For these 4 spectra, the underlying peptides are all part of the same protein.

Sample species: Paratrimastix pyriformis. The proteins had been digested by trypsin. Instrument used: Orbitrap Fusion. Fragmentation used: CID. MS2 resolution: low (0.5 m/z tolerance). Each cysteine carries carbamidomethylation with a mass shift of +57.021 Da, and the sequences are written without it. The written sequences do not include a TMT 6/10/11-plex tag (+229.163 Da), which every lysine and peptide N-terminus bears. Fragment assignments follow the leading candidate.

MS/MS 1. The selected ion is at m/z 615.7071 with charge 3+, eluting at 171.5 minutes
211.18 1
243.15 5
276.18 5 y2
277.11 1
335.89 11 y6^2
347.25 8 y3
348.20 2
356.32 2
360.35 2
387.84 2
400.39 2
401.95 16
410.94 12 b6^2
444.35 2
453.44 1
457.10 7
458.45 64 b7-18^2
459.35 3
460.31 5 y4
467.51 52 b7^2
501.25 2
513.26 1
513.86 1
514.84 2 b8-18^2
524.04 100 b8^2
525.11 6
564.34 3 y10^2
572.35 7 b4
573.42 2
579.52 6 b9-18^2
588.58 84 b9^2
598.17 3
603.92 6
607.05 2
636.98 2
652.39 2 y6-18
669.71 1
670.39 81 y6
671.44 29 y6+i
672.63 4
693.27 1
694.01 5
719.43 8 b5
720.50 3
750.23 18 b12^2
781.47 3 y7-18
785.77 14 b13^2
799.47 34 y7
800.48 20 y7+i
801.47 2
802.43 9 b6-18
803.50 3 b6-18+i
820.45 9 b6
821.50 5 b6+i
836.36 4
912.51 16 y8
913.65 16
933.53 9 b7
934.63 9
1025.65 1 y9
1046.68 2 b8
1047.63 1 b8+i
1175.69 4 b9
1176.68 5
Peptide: SALAFTLLEPLLATR, very high, 99%

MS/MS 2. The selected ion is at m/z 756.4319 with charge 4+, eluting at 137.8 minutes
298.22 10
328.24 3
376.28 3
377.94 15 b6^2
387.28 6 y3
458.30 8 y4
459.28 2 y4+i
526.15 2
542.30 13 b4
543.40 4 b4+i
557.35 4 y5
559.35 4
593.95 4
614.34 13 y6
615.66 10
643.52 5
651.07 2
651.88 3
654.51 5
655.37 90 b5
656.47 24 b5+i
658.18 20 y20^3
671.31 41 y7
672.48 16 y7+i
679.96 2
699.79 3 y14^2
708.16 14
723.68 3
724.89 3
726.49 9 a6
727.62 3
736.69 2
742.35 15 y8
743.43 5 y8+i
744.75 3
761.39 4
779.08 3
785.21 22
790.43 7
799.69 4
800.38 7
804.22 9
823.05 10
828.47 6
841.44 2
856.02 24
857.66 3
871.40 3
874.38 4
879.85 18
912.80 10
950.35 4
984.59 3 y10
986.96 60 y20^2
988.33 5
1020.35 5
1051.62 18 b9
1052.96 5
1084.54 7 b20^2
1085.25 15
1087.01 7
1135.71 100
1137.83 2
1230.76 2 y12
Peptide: LAGALVPAEPQGGPHPAFVELAGGVAVLR, very high, 99%

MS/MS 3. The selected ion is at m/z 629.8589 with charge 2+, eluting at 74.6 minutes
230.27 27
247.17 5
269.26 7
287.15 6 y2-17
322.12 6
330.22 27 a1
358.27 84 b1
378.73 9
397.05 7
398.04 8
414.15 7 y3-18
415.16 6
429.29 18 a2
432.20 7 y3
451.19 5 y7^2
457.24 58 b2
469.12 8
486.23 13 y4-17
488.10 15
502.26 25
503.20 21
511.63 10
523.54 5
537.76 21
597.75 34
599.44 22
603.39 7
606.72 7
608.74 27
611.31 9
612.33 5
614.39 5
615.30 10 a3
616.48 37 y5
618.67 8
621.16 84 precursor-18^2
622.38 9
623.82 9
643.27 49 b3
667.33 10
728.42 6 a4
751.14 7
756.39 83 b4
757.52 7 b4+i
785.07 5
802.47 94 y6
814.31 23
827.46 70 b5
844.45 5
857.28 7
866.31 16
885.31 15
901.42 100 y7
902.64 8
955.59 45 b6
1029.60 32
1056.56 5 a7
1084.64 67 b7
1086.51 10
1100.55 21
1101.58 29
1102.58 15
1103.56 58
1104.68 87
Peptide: QVWLAQER, very high, 99%

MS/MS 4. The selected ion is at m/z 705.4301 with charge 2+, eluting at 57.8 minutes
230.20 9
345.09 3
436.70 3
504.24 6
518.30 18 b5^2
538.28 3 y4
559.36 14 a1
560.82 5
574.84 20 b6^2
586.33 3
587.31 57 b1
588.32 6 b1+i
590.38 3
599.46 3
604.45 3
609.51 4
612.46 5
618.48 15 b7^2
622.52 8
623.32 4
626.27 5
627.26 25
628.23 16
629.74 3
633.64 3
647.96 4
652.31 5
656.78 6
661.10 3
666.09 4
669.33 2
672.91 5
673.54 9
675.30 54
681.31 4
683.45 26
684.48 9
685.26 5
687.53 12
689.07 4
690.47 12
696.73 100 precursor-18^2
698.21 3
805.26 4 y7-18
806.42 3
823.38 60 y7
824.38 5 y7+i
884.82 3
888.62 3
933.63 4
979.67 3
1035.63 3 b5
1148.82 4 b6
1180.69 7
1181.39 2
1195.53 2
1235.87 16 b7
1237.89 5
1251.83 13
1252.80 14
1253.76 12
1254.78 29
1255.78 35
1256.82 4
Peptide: KPTSYLSR, very high, 98%

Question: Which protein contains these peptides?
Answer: DNA polymerase phi (PAPYR_5822, A0ABQ8UJM9).

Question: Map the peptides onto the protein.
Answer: KPTSYLSR (379-386), QVWLAQER (899-906), SALAFTLLEPLLATR (1036-1050), LAGALVPAEPQGGPHPAFVELAGGVAVLR (1112-1140).

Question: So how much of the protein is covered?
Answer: In residues: 60 of 1411, or 4%.